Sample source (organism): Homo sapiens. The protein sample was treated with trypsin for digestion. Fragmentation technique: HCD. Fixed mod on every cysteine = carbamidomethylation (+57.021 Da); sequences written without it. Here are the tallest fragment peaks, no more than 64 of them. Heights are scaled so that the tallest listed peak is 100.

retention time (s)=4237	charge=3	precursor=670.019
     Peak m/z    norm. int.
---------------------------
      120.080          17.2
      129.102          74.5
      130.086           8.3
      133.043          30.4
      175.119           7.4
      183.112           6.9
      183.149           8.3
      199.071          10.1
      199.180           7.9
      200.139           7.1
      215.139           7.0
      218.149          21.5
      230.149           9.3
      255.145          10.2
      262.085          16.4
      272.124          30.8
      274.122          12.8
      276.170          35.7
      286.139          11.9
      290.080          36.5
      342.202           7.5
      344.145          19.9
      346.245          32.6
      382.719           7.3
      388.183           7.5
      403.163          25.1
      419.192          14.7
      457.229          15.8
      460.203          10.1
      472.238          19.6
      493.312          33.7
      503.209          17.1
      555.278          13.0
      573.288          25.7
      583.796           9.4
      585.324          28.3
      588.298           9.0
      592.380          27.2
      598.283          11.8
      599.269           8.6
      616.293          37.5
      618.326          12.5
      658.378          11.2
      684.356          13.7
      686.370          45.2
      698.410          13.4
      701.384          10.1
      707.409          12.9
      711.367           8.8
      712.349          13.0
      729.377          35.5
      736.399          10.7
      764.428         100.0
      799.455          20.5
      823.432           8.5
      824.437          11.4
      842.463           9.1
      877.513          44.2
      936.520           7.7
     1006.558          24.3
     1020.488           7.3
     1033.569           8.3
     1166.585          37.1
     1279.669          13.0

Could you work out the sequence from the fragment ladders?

At charge 3+, a precursor m/z of 670.019 gives a neutral mass of 2007.035 Da.

y ions in order from the C-terminus, measured from water plus a proton (19.018):
y2 218.149: +199.131 = a gap (could be A + K, in either order)
y3 346.245: +128.096 = K
y4 493.312: +147.067 = F
y5 592.380: +99.068 = V
y6 707.409: +115.029 = D
y7 764.428: +57.019 = G
y8 877.513: +113.085 = L/I
y9 1006.558: +129.045 = E
y10 1166.585: +160.027 = C(+57.02)
y11 1279.669: +113.084 = L/I
Spacing between the final y ion and MH+: 728.37 = an unread stretch

b series read N-terminus first; origin at a proton (1.007):
b? 388.183: +387.176 = an unread stretch
b? 503.209: +115.026 = D
b? 616.293: +113.084 = L/I
b? 729.377: +113.084 = L/I
b? 842.463: +113.086 = L/I

Result: [387.176]DLLLCELGDVFK[199.131], incomplete where a mass is shown. Mass does not tell L from I, so L stands for either.

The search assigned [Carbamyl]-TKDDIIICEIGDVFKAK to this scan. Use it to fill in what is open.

387.176 = [Carbamyl]-TKD (calculated 387.175)
199.131 = AK (calculated 199.132)
Calculated mass 2007.035 Da; observed 2007.035 Da.

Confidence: 99%
Fragment annotation:
m/z 120.08: imm F
m/z 129.10: y1-H2O
m/z 130.09: y1-NH3
m/z 133.04: imm C(cam)
m/z 200.14: y2-H2O
m/z 218.15: y2
m/z 255.15: b2-H2O
m/z 262.09: int CE-CO
m/z 272.12: int GDV
m/z 274.12: int IC
m/z 276.17: int FK
m/z 286.14: int IGD
m/z 290.08: int CE
m/z 342.20: int DII
m/z 344.15: int DDI
m/z 346.25: y3
m/z 382.72: y7^2+
m/z 388.18: b3
m/z 403.16: int ICE
m/z 419.19: int GDVF
m/z 457.23: int DDII
m/z 472.24: int KDDI
m/z 493.31: y4
m/z 503.21: b4
m/z 583.80: y10^2+
m/z 588.30: a5
m/z 592.38: y5
m/z 598.28: b5-H2O
m/z 599.27: b5-NH3
m/z 616.29: b5
m/z 701.38: a6
m/z 707.41: y6
m/z 711.37: b6-H2O
m/z 712.35: b6-NH3
m/z 729.38: b6
m/z 764.43: y7
m/z 842.46: b7
m/z 877.51: y8
m/z 1006.56: y9
m/z 1166.59: y10
m/z 1279.67: y11